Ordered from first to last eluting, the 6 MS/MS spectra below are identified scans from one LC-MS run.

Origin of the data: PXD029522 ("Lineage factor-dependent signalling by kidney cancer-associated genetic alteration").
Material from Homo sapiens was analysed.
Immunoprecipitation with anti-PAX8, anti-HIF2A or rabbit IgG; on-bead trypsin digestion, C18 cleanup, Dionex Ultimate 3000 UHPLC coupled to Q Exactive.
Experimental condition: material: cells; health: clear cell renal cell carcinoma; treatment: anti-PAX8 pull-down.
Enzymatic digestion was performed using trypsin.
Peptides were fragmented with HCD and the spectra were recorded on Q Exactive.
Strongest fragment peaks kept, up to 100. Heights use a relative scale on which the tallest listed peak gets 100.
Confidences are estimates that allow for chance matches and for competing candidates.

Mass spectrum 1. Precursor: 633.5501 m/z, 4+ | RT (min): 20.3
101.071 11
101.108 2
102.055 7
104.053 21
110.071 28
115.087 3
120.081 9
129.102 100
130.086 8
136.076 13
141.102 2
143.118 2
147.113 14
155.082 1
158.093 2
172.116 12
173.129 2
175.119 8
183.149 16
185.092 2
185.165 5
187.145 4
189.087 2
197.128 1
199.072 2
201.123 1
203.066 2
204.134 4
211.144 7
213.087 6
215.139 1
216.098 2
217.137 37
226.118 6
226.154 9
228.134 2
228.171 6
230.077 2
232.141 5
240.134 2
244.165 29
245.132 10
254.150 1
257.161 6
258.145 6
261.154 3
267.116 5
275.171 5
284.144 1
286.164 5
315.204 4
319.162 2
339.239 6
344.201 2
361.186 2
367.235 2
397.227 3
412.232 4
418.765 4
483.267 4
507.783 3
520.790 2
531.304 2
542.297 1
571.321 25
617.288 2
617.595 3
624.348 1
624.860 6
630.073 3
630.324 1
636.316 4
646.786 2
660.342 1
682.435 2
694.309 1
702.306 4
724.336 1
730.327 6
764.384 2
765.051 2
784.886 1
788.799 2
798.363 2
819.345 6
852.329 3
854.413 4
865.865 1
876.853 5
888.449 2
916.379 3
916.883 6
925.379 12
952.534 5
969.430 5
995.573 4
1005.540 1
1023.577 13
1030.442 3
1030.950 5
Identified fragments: y1+ = 147.113, y2+ = 275.171, y3+ = 412.232, y4+ = 483.267, y7+ = 854.413, y8+ = 969.430, y11++ = 646.786, y14++ = 819.345, y15++ = 876.853, y16++ = 925.379, y18++ = 1030.442, b2+ = 245.132, b3+ = 344.201, b6+ = 682.435, y1-H2O+ = 129.102, y1-NH3+ = 130.086, y2-H2O+ = 257.161, y2-NH3+ = 258.145, y12-H2O++ = 702.306, y16-H2O++ = 916.379, y16-NH3++ = 916.883, b4-NH3++ = 228.134, a2+ = 217.137, int(KPL) = 339.239, Imm-Q = 101.071, Imm-K = 101.108, Imm-E = 102.055, Imm-M = 104.053, Imm-H = 110.071, y18++ isotope = 1030.950
Suggested sequence: MLVKPLPDSEEEGHDNQEAHQK
Estimated probability: 0.99
Also possible: none

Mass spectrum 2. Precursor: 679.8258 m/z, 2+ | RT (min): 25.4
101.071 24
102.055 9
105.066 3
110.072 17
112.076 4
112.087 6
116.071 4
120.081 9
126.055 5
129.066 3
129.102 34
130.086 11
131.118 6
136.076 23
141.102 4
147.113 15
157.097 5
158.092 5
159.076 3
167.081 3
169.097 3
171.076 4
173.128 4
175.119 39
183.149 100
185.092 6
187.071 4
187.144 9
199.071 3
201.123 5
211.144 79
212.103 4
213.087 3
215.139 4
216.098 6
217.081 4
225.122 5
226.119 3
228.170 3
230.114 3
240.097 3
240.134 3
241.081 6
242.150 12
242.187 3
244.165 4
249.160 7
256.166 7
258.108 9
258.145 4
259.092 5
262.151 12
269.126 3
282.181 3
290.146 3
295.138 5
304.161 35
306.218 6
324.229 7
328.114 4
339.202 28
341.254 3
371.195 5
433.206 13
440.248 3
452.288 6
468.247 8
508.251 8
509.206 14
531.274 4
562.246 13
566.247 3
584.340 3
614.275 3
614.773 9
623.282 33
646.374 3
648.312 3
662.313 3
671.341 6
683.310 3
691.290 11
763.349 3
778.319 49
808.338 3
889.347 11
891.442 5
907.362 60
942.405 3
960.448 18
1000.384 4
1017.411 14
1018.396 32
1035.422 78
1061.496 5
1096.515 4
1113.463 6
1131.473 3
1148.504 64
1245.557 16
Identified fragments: y1+ = 175.119, y2+ = 304.161, y3+ = 433.206, y4+ = 562.246, y5+ = 691.290, y6+ = 778.319, y7+ = 907.362, y8+ = 1035.422, y9+ = 1148.504, y10+ = 1245.557, y10++ = 623.282, b2+ = 211.144, b3+ = 324.229, b4+ = 452.288, y1-NH3+ = 158.092, y7-H2O+ = 889.347, y8-H2O+ = 1017.411, y8-NH3+ = 1018.396, y8-H2O++ = 509.206, y9-NH3+ = 1131.473, y9-NH3++ = 566.247, y10-H2O++ = 614.275, y10-NH3++ = 614.773, b3-H2O+ = 306.218, a2+ = 183.149, int(ES-H2O) = 199.071, int(ES) = 217.081, int(QE-CO) = 230.114, int(QE-H2O) = 240.097, int(EE-H2O) = 241.081, int(LQ) = 242.150, int(QE) = 258.108, int(EE) = 259.092, int(PLQ) = 339.202, int(LQE) = 371.195, int(PLQE) = 468.247, Imm-Q = 101.071, Imm-E = 102.055, Imm-R-NH3 = 112.087
Suggested sequence: LPLQESEEEER
Estimated probability: 0.99
Also possible: none

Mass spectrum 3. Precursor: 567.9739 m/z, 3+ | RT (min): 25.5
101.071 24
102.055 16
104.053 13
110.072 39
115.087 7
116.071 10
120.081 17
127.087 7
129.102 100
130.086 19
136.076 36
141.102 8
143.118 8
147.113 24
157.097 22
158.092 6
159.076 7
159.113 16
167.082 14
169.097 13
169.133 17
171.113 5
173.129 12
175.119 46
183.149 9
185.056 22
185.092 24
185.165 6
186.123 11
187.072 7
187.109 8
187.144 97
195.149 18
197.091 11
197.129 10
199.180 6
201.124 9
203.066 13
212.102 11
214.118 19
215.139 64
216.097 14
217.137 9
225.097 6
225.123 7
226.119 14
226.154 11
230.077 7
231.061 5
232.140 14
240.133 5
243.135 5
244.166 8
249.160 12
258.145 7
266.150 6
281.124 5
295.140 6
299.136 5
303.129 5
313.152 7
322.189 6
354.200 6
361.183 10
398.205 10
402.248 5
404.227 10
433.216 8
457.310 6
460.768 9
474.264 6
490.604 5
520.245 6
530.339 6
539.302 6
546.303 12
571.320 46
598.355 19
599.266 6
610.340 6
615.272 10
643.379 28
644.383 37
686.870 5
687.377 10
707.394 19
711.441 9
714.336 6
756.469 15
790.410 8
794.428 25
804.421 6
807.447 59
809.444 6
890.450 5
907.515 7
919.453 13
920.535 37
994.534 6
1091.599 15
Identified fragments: y1+ = 175.119, y4+ = 402.248, y5+ = 539.302, y6+ = 610.340, y7+ = 707.394, y7++ = 354.200, y8+ = 794.428, y9+ = 907.515, y10+ = 994.534, y11+ = 1091.599, y11++ = 546.303, b2+ = 214.118, b4+ = 398.205, y1-NH3+ = 158.092, y14-H2O++ = 687.377, b2-NH3+ = 197.091, a2+ = 186.123, Imm-H = 110.072
Suggested sequence: VNPSVNPSISPAHGVAR
Estimated probability: 0.99
Also possible: none

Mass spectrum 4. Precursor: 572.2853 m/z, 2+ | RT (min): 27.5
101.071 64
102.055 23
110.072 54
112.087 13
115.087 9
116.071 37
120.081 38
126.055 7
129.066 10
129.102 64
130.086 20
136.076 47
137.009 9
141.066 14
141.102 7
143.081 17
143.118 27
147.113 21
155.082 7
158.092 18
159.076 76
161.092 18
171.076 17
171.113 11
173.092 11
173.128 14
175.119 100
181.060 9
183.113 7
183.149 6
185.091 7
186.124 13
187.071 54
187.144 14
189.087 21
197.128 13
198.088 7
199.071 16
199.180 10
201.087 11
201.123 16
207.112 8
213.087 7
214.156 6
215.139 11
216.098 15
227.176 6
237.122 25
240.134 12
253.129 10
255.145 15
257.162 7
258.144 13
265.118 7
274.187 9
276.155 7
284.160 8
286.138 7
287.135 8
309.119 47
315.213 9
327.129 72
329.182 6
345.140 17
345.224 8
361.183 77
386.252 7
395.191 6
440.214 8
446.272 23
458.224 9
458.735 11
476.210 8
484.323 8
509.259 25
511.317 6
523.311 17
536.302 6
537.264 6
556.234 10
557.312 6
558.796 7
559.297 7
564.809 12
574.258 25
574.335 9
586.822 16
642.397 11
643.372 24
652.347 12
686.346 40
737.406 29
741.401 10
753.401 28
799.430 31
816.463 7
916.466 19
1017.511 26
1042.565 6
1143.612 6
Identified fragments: y1+ = 175.119, y3+ = 361.183, y4+ = 476.210, y5++ = 287.135, y6+ = 686.346, y7+ = 799.430, b3+ = 345.140, b4+ = 458.224, y1-NH3+ = 158.092, y5-NH3+ = 556.234, b2-H2O+ = 199.071, b3-H2O+ = 327.129, b4-H2O+ = 440.214, a1+ = 102.055, a2+ = 189.087, int(SQL) = 329.182, Imm-Q = 101.071, Imm-R-NH3 = 112.087
Suggested sequence: ESQLLPDGER
Estimated probability: 0.99
Also possible: none

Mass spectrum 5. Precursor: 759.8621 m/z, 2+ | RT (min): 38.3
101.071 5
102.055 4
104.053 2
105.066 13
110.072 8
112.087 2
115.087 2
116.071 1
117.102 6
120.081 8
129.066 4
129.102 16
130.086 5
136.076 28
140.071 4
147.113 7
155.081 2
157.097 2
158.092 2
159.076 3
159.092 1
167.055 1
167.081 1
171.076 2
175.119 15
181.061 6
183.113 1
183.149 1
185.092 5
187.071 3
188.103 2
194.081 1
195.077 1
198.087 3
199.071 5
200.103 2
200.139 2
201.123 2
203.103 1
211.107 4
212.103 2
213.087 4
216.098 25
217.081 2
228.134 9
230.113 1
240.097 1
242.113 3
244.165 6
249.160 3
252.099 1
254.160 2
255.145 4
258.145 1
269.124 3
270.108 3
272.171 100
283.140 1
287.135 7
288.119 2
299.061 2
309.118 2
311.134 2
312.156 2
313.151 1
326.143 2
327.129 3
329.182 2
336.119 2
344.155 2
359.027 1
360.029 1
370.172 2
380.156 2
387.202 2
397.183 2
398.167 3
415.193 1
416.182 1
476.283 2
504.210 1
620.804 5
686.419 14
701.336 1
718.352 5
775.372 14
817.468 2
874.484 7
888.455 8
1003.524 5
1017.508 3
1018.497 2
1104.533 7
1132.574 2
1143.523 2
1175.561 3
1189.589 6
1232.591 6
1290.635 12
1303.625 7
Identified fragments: y1+ = 175.119, y2+ = 272.171, y3+ = 387.202, y6+ = 718.352, y7+ = 775.372, y8+ = 888.455, y9+ = 1017.508, y10+ = 1104.533, y11+ = 1175.561, y12+ = 1232.591, y13+ = 1303.625, b2+ = 216.098, b3+ = 287.135, b4+ = 344.155, b5+ = 415.193, y1-NH3+ = 158.092, y2-H2O+ = 254.160, y2-NH3+ = 255.145, y3-NH3+ = 370.172, b2-H2O+ = 198.087, b2-NH3+ = 199.071, b3-H2O+ = 269.124, b3-NH3+ = 270.108, b4-H2O+ = 326.143, b4-NH3+ = 327.129, b5-H2O+ = 397.183, b5-NH3+ = 398.167, a2+ = 188.103, int(AG) = 129.066, int(GP) = 155.081, int(AS) = 159.076, int(DP-CO) = 185.092, int(QA) = 200.103, int(DP) = 213.087, int(SE) = 217.081, int(ASE) = 288.119, Imm-Q = 101.071, Imm-E = 102.055, Imm-R-NH3 = 112.087, Imm-F = 120.081
Suggested sequence: SQAGASELGPFSDPR
Estimated probability: 0.99
Also possible: none

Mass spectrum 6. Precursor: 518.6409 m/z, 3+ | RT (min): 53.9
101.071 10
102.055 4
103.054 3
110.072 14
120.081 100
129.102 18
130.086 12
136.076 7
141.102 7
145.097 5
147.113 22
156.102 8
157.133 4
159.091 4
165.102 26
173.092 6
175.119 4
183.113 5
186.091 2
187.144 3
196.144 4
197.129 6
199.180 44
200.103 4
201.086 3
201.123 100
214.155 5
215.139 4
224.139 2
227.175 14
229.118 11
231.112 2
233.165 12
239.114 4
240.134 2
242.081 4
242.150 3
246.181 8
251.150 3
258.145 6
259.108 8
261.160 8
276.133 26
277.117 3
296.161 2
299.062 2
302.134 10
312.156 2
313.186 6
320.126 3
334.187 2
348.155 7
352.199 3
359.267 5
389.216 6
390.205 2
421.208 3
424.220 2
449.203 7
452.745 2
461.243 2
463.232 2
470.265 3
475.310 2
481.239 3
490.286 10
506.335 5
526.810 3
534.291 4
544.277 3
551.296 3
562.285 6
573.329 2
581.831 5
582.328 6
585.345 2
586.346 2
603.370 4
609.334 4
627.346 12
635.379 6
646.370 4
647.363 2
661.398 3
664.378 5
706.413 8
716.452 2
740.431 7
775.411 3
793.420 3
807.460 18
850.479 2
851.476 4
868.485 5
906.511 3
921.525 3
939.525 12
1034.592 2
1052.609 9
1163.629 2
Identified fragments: y1+ = 147.113, y4+ = 490.286, y5+ = 627.346, y6+ = 740.431, y7+ = 868.485, y8+ = 939.525, y8++ = 470.265, y9+ = 1052.609, y9++ = 526.810, y11++ = 664.378, b2+ = 227.175, y1-H2O+ = 129.102, y1-NH3+ = 130.086, y2-H2O+ = 258.145, y5-H2O+ = 609.334, y7-H2O+ = 850.479, y9-H2O+ = 1034.592, y10-H2O++ = 581.831, y10-NH3++ = 582.328, a2+ = 199.180, int(QLA) = 313.186, int(LHT-H2O) = 334.187, int(LHT) = 352.199, int(LFQ) = 389.216, int(HTLE) = 481.239, Imm-Q = 101.071, Imm-E = 102.055, Imm-H = 110.072, Imm-F = 120.081
Suggested sequence: LLFQLAQLHTLEK
Estimated probability: 0.99
Also possible: none